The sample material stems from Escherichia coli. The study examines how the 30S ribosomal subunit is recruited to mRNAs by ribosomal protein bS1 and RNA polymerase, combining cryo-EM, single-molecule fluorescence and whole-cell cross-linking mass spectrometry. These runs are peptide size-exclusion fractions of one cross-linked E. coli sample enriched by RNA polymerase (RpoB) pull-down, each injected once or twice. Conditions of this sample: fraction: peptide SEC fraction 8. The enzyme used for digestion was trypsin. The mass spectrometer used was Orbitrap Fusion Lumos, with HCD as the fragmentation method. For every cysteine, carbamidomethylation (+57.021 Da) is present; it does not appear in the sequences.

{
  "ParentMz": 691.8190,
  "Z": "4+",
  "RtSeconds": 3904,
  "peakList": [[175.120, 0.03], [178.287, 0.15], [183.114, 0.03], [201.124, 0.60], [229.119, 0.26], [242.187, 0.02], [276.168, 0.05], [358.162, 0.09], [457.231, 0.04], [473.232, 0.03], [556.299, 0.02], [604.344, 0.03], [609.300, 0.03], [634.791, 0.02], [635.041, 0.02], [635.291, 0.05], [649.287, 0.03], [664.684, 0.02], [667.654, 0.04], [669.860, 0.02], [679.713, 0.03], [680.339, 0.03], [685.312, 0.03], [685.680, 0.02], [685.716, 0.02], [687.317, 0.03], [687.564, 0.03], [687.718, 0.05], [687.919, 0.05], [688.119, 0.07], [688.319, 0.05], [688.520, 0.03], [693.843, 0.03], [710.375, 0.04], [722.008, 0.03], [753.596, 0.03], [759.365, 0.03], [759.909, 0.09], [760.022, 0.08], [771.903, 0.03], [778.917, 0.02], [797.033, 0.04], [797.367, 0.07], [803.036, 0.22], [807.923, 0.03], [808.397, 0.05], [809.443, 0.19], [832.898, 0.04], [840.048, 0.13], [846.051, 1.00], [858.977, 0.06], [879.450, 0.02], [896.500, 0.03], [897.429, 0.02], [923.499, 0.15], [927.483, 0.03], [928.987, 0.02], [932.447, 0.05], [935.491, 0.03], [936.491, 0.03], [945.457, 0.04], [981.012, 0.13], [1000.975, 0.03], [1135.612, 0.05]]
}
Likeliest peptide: DIEENYHAQFMEQALHQAGFETR [99%]
Elemental formula: C120H174N34O40S | Calculated mass: 2763.2347 Da | Precursor error: +4.4 ppm | Bond coverage: 15 of 22 | Stretches of unproven order: D1-I2, A8-Q9, E12-L15, G19-E21
Identified fragments: 175.120 [y1], 201.124 [a2], 229.119 [b2], 276.168 [y2], 358.162 [b3], 473.232 [y8(2+)], 609.300 [y5], 634.791 [y21(4+)], 635.041 [y21(4+) iso1], 635.291 [y21(4+) iso2], 667.654 [y17(3+)], 680.339 [y6], 687.317 [prec-H2O(4+)], 687.564 [prec-NH3(4+)], 693.843 [y12(2+)], 722.008 [y18(3+)], 759.365 [y13(2+)], 760.022 [y19(3+)], 803.036 [y20(3+)], 808.397 [y7], 832.898 [y14(2+)], 846.051 [y21(3+)], 932.447 [y16(2+)], 945.457 [y8], 1000.975 [y17(2+)]